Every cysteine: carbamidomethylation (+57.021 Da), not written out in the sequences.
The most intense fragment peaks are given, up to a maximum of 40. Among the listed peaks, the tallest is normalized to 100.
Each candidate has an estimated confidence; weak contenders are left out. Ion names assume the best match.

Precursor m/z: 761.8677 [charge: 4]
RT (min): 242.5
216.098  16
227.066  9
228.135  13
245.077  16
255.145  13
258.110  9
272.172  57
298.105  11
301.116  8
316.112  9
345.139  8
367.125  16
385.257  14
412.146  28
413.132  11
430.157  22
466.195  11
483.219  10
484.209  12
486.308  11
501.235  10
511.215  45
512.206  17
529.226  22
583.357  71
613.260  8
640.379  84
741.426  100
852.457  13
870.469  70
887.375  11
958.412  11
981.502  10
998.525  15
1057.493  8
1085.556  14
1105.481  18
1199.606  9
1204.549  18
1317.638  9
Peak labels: 272.172 = y2; 385.257 = y3; 486.308 = y4; 583.357 = y5; 640.379 = y6; 741.426 = y7; 870.469 = y8; 998.525 = y9; 1085.556 = y10; 1199.606 = y11; 245.077 = b2; 316.112 = b3; 430.157 = b4; 529.226 = b5; 255.145 = y2-17; 852.457 = y8-18; 981.502 = y9-17; 227.066 = b2-18; 298.105 = b3-18; 412.146 = b4-18; 413.132 = b4-17; 511.215 = b5-18; 216.098 = SQ internal; 228.135 = LN internal; 258.110 = QE internal; 301.116 = DAN internal; 345.139 = SQE internal
Peptide matches:
  EDANVFASAMM[+15.9949]HALEVLNSQETGPTLPR (low)
  EDANVFASAM[+15.9949]MHALEVLNSQETGPTLPR (low)
From protein: Protein enabled homolog (ENAH, Q8N8S7); Species: Homo sapiens

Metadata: organism=Homo sapiens. Experimental condition: material: cell line; strain: COV318. Peptides were produced with trypsin as the protease. Fragmentation = HCD.